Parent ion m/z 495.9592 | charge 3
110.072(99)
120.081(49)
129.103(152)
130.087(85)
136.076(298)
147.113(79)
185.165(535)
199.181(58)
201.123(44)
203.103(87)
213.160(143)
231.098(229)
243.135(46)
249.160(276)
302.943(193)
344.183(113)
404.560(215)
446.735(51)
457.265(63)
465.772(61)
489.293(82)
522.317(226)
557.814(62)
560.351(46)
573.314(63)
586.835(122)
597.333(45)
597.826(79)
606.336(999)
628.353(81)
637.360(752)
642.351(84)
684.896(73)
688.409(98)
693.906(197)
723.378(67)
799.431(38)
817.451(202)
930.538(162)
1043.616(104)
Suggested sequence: VLTELLEQERKK
How sure: 99%
Chemical formula: C65H116N18O21
Monoisotopic mass: 1484.8562 Da
Error: -0.3 ppm
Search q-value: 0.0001
Organism: Homo sapiens
Stretches of unproven order: E9-R10
Interpreted peaks:
ion	m/z
b(10)++	606.336
y(10)++	637.360
a(2)	185.165
int(TE)	231.098
y(8)++	522.317
y(6)	817.451
y(11)++	693.906
y(7)	930.538
y(1)-H2O	129.103
b(2)	213.160
y(9)++	586.835
int(LTE)	344.183
y(8)	1043.616
y(5)	688.409
int(TE-CO)	203.103
y(1)-NH3	130.087
y(10)-H2O++	628.353
y(1)	147.113
b(10)-NH3++	597.826
y(11)-H2O++	684.896
y(7)-NH3++	457.265
y(7)++	465.772
int(EL)	243.135
y(4)	560.351
b(10)-H2O++	597.333

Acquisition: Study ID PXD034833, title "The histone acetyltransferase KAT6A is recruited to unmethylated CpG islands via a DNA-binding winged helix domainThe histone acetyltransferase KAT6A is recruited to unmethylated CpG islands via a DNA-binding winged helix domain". The material is from Homo sapiens. Sample conditions: strain: HEK293; material: cells; extract: FLAG immunoprecipitation. Digestion protease: trypsin. Which instrument and fragmentation? Q Exactive HF and HCD.